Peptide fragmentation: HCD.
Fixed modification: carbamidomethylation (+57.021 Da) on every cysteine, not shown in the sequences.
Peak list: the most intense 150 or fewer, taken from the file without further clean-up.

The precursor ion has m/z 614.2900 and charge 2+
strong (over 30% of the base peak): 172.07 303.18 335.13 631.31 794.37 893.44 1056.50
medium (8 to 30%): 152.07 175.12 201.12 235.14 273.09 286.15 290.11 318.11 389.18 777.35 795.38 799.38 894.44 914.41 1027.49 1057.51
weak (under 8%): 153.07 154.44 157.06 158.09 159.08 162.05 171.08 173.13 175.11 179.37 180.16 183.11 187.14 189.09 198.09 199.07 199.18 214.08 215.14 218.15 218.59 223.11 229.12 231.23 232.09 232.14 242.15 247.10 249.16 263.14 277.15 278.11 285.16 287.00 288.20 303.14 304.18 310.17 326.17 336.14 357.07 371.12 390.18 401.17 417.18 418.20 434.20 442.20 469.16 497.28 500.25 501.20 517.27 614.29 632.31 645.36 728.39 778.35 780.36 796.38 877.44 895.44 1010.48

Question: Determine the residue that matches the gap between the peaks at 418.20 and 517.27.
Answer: The distance between the peaks is 99.07, which fits the residue mass of valine (V), 99.07.

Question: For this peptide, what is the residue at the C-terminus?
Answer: R = arginine.

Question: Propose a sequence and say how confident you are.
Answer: (+43.01)-QYVYNVDQR - 0.99

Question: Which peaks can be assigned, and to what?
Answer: 158.09 [y1-17] | 172.07 [b1] | 175.12 [y1] | 235.14 [internal YV-28] | 263.14 [internal YV] | 278.11 [internal YN] | 286.15 [y2-17] | 303.18 [y2] | 304.18 [y2 iso1] | 318.11 [b2-17] | 335.13 [b2] | 336.14 [b2 iso1] | 389.18 [y6-17^2] | 401.17 [y3-17] | 417.18 [b3-17] | 418.20 [y3] | 434.20 [b3] | 500.25 [y4-17] | 517.27 [y4] | 614.29 [p^2] | 631.31 [y5] | 632.31 [y5 iso1] | 777.35 [y6-17] | 778.35 [y6-17 iso1] | 794.37 [y6] | 795.38 [y6 iso1] | 796.38 [y6 iso2] | 893.44 [y7] | 894.44 [y7 iso1] | 895.44 [y7 iso2] | 1056.50 [y8] | 1057.51 [y8 iso1]

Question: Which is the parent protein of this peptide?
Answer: Thrombospondin-1 (THBS1, P07996), residues 814 to 822.